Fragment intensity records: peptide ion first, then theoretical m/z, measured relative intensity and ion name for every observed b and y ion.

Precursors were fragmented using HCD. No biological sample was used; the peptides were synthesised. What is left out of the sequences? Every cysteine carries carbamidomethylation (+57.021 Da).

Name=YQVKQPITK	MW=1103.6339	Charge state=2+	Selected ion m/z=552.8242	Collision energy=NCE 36
mass | RelativeIntensity | label
----- | ----- | -----
458.297 | 1000 | y4
292.129 | 930 | b2
248.160 | 600 | y2
813.519 | 510 | y7
714.451 | 320 | y6
647.351 | 250 | b5
147.113 | 240 | y1
391.198 | 140 | b3
586.356 | 110 | y5
372.706 | 50 | b6^2
361.245 | 40 | y3
519.293 | 40 | b4
857.488 | 40 | b7
357.729 | 30 | y6^2
407.263 | 30 | y7^2
471.293 | 30 | y8^2
744.404 | 30 | b6
941.578 | 30 | y8
324.179 | 10 | b5^2
958.536 | 10 | b8

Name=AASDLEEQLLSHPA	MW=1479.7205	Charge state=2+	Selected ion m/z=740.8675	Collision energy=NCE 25
mass | RelativeIntensity | label
----- | ----- | -----
1023.511 | 1000 | y9
411.199 | 850 | y4
524.283 | 820 | y5
187.108 | 730 | y2
894.468 | 730 | y8
637.367 | 410 | y6
765.425 | 380 | y7
345.140 | 370 | b4
324.167 | 360 | y3
458.225 | 330 | b5
957.452 | 330 | b9
1136.595 | 280 | y10
143.081 | 240 | b2
587.267 | 210 | b6
844.368 | 170 | b8
1070.536 | 170 | b10
716.310 | 160 | b7
1338.654 | 160 | y12
669.830 | 150 | y12^2
1294.627 | 150 | b12
230.114 | 140 | b3
1251.622 | 130 | y11
696.344 | 70 | b13^2
568.801 | 60 | y10^2
1157.568 | 60 | b11
705.349 | 50 | y13^2

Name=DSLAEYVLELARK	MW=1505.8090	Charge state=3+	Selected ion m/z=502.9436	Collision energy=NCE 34
mass | RelativeIntensity | label
----- | ----- | -----
729.462 | 1000 | y6
616.378 | 670 | y5
596.340 | 520 | y10^2
828.530 | 390 | y7
991.594 | 300 | y8
487.335 | 270 | y4
203.066 | 260 | b2
496.300 | 200 | y8^2
560.822 | 200 | y9^2
374.251 | 170 | y3
652.882 | 150 | y11^2
365.235 | 90 | y6^2
1120.636 | 80 | y9
303.214 | 70 | y2
414.769 | 70 | y7^2
387.187 | 60 | b4

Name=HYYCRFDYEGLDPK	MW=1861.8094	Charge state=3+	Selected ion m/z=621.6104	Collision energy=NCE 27
mass | RelativeIntensity | label
----- | ----- | -----
810.333 | 1000 | b12^2
244.166 | 700 | y2
301.130 | 110 | b2
667.767 | 70 | b9^2
781.851 | 50 | y12^2
863.383 | 50 | y13^2
147.113 | 40 | y1
521.714 | 40 | b7^2
696.277 | 40 | b10^2
752.819 | 40 | b11^2
603.245 | 20 | b8^2
1042.420 | 20 | b7
464.193 | 10 | b3

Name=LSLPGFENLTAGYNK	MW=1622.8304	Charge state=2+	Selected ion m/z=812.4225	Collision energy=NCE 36
mass | RelativeIntensity | label
----- | ----- | -----
653.325 | 1000 | y6
655.822 | 740 | y12^2
261.156 | 710 | y2
481.241 | 710 | y4
552.278 | 690 | y5
1213.585 | 630 | y11
1310.638 | 620 | y12
201.123 | 540 | b2
880.452 | 500 | y8
1009.495 | 380 | y9
766.409 | 330 | y7
147.113 | 260 | y1
1156.563 | 250 | y10
424.219 | 210 | y3
712.364 | 60 | y13^2
411.260 | 30 | b4

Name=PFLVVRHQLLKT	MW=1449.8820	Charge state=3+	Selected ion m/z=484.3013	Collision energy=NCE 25
mass | RelativeIntensity | label
----- | ----- | -----
603.888 | 1000 | y10^2
677.422 | 540 | y11^2
245.128 | 390 | b2
545.830 | 340 | b9^2
602.372 | 330 | b10^2
547.346 | 320 | y9^2
489.288 | 170 | b8^2
120.066 | 160 | y1
666.419 | 160 | b11^2
497.811 | 140 | y8^2
358.213 | 130 | b3
248.160 | 110 | y2
457.281 | 40 | b4
361.245 | 30 | y3
425.258 | 30 | b7^2
356.729 | 20 | b6^2
448.277 | 20 | y7^2
474.329 | 20 | y4
849.509 | 10 | b7

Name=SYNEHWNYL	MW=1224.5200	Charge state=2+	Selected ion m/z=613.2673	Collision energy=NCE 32
mass | RelativeIntensity | label
----- | ----- | -----
931.369 | 1000 | b7
631.247 | 500 | b5
132.102 | 430 | y1
817.326 | 420 | b6
295.165 | 400 | y2
251.103 | 240 | b2
1094.433 | 210 | b8
975.432 | 180 | y7
732.346 | 90 | y5
466.188 | 70 | b7^2
494.188 | 60 | b4
547.720 | 40 | b8^2
861.389 | 40 | y6

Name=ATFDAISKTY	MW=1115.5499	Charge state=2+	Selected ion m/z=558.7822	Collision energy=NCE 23
mass | RelativeIntensity | label
----- | ----- | -----
944.472 | 1000 | y8
182.081 | 920 | y1
498.256 | 890 | y4
797.404 | 840 | y7
472.740 | 740 | y8^2
611.340 | 730 | y5
682.377 | 670 | y6
935.483 | 660 | b9
173.092 | 570 | b2
283.129 | 570 | y2
506.225 | 390 | b5
619.309 | 310 | b6
435.187 | 290 | b4
834.436 | 280 | b8
411.224 | 240 | y3
706.341 | 150 | b7
523.264 | 130 | y9^2
417.721 | 90 | b8^2
1045.520 | 70 | y9
320.160 | 30 | b3

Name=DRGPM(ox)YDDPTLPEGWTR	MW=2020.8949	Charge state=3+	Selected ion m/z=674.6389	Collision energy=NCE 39
mass | RelativeIntensity | label
----- | ----- | -----
745.363 | 1000 | y6
519.267 | 400 | y4
966.362 | 330 | b8
648.310 | 250 | y5
373.185 | 150 | y6^2
175.119 | 120 | y1
573.245 | 120 | b5
851.335 | 120 | b7
858.447 | 100 | y7
959.495 | 60 | y8
272.135 | 50 | b2
1056.547 | 50 | y9
1164.463 | 40 | b10
276.167 | 30 | y2
329.157 | 30 | b3
462.246 | 30 | y3
736.308 | 30 | b6

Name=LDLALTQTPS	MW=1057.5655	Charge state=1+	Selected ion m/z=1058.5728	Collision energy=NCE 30
mass | RelativeIntensity | label
----- | ----- | -----
413.239 | 1000 | b4
342.202 | 550 | b3
203.103 | 520 | y2
526.324 | 280 | b5
627.371 | 240 | b6
304.150 | 210 | y3
856.477 | 190 | b8
229.118 | 150 | b2
755.430 | 110 | b7
432.209 | 50 | y4